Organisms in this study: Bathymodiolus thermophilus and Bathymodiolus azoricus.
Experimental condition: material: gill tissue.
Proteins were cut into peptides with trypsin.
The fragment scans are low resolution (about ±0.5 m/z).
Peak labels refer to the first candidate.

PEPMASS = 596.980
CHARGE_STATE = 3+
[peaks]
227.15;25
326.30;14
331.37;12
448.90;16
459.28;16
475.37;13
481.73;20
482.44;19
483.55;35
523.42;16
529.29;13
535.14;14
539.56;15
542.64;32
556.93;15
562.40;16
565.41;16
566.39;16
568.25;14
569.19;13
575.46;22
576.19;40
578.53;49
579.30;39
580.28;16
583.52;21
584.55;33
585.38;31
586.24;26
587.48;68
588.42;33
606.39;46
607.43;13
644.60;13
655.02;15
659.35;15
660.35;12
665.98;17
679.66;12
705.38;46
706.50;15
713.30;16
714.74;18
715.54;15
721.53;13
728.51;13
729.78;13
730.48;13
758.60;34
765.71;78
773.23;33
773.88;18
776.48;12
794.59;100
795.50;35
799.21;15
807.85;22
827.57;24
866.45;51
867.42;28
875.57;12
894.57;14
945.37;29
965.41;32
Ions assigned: y3 (331.37), y4 (459.28), y5 (606.39), y6 (705.38), y8 (875.57), y9^2 (481.73), y14^2 (773.88), b6 (728.51), b7 (827.57), b10^2 (542.64), b12^2 (665.98), b14^2 (758.60), b2-17 (227.15), y5+i (607.43), y6+i (706.50)
Proposed peptide: NELKDQVSGLVM[+15.9949]QGVR [99%]
Formula: C74H129N23O26S
Theoretical neutral mass: 1787.9200 Da
Intensity explained: 22%